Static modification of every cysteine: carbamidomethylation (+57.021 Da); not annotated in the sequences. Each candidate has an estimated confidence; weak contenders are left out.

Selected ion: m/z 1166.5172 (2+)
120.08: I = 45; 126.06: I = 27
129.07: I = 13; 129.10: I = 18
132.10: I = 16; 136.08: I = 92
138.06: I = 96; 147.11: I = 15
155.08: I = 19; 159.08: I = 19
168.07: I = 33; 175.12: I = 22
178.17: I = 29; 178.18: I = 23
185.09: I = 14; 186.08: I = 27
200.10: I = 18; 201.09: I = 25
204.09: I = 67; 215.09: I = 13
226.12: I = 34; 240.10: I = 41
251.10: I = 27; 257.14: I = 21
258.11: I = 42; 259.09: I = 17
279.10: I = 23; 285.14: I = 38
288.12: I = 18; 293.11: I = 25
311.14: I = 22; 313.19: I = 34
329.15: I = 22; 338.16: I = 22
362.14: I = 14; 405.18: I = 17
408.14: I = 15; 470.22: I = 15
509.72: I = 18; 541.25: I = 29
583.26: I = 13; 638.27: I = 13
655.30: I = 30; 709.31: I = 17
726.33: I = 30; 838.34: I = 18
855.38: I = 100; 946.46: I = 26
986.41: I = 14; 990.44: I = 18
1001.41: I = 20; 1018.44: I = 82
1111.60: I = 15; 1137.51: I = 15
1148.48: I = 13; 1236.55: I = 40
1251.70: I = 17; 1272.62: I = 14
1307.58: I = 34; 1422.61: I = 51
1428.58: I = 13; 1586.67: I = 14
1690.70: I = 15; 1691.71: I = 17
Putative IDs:
  HFANANAEYFAADYESAEQAL	0.99
Formula: C104H142N26O36
Calculated monoisotopic mass: 2331.0080 Da
Intensity explained: 63%
Observed mass: 2331.020 Da
Cleavage: one end was not made by the enzyme
Order not shown by the fragments: H1-F2, A3-N4, Y14-E18, Q19-A20
Peak identities:
120.08: I = 45 imm(F); 126.06: I = 27 unassigned
129.07: I = 13 unassigned; 129.10: I = 18 unassigned
132.10: I = 16 y1; 136.08: I = 92 imm(Y)
138.06: I = 96 unassigned; 147.11: I = 15 unassigned
155.08: I = 19 unassigned; 159.08: I = 19 SA internal
168.07: I = 33 unassigned; 175.12: I = 22 unassigned
178.17: I = 29 unassigned; 178.18: I = 23 unassigned
185.09: I = 14 unassigned; 186.08: I = 27 unassigned
200.10: I = 18 QA internal; 201.09: I = 25 AE internal
204.09: I = 67 unassigned; 215.09: I = 13 unassigned
226.12: I = 34 unassigned; 240.10: I = 41 EQ-H2O internal
251.10: I = 27 DY-CO internal; 257.14: I = 21 a2
258.11: I = 42 EQ internal; 259.09: I = 17 unassigned
279.10: I = 23 DY internal; 285.14: I = 38 b2
288.12: I = 18 ESA internal; 293.11: I = 25 EY internal
311.14: I = 22 AEQ-H2O internal; 313.19: I = 34 y3-H2O
329.15: I = 22 AEQ internal; 338.16: I = 22 b3-H2O
362.14: I = 14 unassigned; 405.18: I = 17 FAAD internal
408.14: I = 15 DYE internal; 470.22: I = 15 b4
509.72: I = 18 unassigned; 541.25: I = 29 b5
583.26: I = 13 b10++; 638.27: I = 13 b6-NH3
655.30: I = 30 b6; 709.31: I = 17 b7-NH3
726.33: I = 30 b7; 838.34: I = 18 b8-NH3
855.38: I = 100 b8; 946.46: I = 26 unassigned
986.41: I = 14 unassigned; 990.44: I = 18 a9
1001.41: I = 20 b18++; 1018.44: I = 82 b9
1111.60: I = 15 unassigned; 1137.51: I = 15 unassigned
1148.48: I = 13 b10-NH3; 1236.55: I = 40 b11
1251.70: I = 17 unassigned; 1272.62: I = 14 unassigned
1307.58: I = 34 b12; 1422.61: I = 51 b13
1428.58: I = 13 unassigned; 1586.67: I = 14 unassigned
1690.70: I = 15 unassigned; 1691.71: I = 17 unassigned

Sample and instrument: Digested with trypsin. Spectra were recorded on Orbitrap Fusion Lumos using HCD fragmentation.